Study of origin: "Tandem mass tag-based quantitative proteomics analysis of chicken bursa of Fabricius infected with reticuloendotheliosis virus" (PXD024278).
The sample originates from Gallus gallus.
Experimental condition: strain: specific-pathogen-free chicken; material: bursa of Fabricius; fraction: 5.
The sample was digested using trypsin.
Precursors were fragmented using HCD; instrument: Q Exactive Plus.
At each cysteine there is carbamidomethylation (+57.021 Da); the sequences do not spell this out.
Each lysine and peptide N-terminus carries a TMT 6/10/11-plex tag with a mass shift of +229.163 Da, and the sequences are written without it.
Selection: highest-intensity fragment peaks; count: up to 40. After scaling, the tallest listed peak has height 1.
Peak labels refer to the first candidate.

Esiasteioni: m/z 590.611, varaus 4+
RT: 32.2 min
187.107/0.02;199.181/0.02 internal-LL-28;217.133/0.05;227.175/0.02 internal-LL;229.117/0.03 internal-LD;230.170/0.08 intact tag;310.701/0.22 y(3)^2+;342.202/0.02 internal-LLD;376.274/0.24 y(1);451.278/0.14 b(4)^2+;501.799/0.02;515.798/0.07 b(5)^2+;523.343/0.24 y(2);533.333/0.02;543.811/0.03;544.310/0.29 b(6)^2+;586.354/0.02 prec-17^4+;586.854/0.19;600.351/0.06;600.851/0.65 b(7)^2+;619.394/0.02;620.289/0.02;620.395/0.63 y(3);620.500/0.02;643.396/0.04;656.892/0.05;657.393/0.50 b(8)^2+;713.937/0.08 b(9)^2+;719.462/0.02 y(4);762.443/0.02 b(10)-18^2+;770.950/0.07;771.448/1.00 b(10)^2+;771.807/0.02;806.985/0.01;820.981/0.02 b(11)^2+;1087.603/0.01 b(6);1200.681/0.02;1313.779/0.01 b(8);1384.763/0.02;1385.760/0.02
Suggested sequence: KAQDEGLLLDVVPFK
Probability: 99%
Close rivals: nothing close
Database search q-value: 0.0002 | Order not fixed by the main ion series: K1-D4